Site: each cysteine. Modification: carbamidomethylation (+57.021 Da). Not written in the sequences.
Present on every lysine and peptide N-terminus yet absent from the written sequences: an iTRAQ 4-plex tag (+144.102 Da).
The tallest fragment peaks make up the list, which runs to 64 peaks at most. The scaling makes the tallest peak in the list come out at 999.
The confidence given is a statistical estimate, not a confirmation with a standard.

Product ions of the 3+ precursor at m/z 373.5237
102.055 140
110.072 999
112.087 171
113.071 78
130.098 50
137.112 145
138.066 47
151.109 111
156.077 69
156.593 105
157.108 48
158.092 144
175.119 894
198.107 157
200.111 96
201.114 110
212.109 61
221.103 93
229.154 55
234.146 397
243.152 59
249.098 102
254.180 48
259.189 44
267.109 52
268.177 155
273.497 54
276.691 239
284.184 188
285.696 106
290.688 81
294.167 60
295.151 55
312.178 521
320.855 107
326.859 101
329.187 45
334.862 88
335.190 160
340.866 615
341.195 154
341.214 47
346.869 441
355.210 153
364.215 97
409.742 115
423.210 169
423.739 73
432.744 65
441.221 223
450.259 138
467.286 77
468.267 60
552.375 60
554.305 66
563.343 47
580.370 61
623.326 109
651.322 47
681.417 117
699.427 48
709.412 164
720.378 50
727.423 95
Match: RPS[Phospho]LEHR (0.99)
Elemental formula: C41[13C]3H76N16[15N]O15P
Theoretical neutral mass: 1117.5515 Da
Intensity explained: 60%
Bond coverage: 5 of 6
Source protein: Fibroblast growth factor receptor substrate 2 (Frs2, Q8C180)
Order not fixed by the main ion series: P2-S3
Interpreted peaks:
102.055 140 imm(E)
110.072 999 imm(H)
112.087 171 imm(R-17)
113.071 78 n/a
130.098 50 n/a
137.112 145 n/a
138.066 47 n/a
151.109 111 b1^2
156.077 69 n/a
156.593 105 y2^2
157.108 48 y1-18
158.092 144 y1-17
175.119 894 y1
198.107 157 n/a
200.111 96 n/a
201.114 110 n/a
212.109 61 y3-18^2
221.103 93 n/a
229.154 55 n/a
234.146 397 b3-98^2
243.152 59 n/a
249.098 102 int(EH-18)
254.180 48 n/a
259.189 44 n/a
267.109 52 int(EH)
268.177 155 n/a
273.497 54 n/a
276.691 239 n/a
284.184 188 n/a
285.696 106 n/a
290.688 81 b4-98^2
294.167 60 y2-18
295.151 55 y2-17
312.178 521 y2
320.855 107 n/a
326.859 101 n/a
329.187 45 n/a
334.862 88 n/a
335.190 160 n/a
340.866 615 precursor-98^3
341.195 154 n/a
341.214 47 n/a
346.869 441 n/a
355.210 153 b5-98^2
364.215 97 n/a
409.742 115 n/a
423.210 169 y3-18
423.739 73 b6-98^2
432.744 65 n/a
441.221 223 y3
450.259 138 n/a
467.286 77 b3-98
468.267 60 n/a
552.375 60 n/a
554.305 66 y4
563.343 47 n/a
580.370 61 b4-98
623.326 109 y5-98
651.322 47 n/a
681.417 117 n/a
699.427 48 n/a
709.412 164 b5-98
720.378 50 y6-98
727.423 95 n/a

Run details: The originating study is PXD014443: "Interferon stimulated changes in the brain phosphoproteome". The sample derives from Mus musculus. Enzyme: trypsin. Acquisition instrument: Q Exactive.